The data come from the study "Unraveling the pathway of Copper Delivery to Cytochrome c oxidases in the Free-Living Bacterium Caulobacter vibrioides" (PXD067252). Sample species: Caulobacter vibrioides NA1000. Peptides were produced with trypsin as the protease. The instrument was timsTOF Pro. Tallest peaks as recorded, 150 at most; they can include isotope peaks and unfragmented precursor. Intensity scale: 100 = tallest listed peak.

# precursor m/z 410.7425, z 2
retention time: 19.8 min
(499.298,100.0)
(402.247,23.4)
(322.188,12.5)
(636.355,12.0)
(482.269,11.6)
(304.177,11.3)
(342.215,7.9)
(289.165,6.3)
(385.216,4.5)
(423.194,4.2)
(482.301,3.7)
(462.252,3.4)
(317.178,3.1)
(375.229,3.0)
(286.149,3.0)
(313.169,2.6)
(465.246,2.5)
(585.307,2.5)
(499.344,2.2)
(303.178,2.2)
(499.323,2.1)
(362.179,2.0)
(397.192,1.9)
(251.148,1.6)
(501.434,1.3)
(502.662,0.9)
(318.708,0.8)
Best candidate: unidentified
Precursor neutral mass: 819.470 Da